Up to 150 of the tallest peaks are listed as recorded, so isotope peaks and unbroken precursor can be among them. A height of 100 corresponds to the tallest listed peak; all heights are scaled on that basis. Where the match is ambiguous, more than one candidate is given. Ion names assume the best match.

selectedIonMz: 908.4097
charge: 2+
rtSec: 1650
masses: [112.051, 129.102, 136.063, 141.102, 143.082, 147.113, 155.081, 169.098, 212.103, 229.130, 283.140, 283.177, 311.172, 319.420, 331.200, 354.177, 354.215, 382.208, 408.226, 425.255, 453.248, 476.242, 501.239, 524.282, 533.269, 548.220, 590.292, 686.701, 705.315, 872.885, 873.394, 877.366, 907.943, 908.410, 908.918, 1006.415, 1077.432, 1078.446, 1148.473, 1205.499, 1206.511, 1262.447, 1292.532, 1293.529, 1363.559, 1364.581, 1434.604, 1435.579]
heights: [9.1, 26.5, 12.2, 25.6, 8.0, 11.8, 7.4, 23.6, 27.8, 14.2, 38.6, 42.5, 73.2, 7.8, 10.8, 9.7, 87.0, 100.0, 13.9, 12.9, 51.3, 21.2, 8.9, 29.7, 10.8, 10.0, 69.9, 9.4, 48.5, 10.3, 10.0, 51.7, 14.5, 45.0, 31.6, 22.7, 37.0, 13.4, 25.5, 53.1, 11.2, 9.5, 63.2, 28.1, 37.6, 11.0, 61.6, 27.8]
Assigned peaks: y1 +K (147.113), y6 (476.242), y7 +G (533.269), y8 +G (590.292), y9 +D (705.315), y11 +GD (877.366), y12 +E (1006.415), y13 +A (1077.432), y14 +A (1148.473), y15 +G (1205.499), y16 +S (1292.532), y17 +A (1363.559), y18 +A (1434.604), y22^2 (872.885), b2 +AP (169.098), b4 +GG (283.140), b5 +V (382.208), b6 +A (453.248), b7 +A (524.282), y1-H2O (129.102), a2 (141.102), a5 (354.215), precursor^2 (908.410), AA internal (143.082), PG internal (155.081), PGG internal (212.103), PGGV internal (311.172), y22^2 13C (873.394), precursor^2 13C (908.918), y15 13C (1206.511), y16 13C (1293.529)
Sequence: APGGVAASGAAEGDDGGGGSGAK [firm, 99%]
Mods: none
Calculated mass: 1814.8031 Da
Mass error: +1.0 ppm
Intensity explained: 83%
Bonds covered: 16 of 22
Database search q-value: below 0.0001
Source protein: RNA polymerase II subunit A C-terminal domain phosphatase (Fcp1, Q9W147)
Organism: Drosophila melanogaster
Measured neutral mass: 1814.805 Da

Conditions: Origin (species): Drosophila melanogaster. Proteolysis: trypsin. Precursors were fragmented using HCD; instrument: Q Exactive.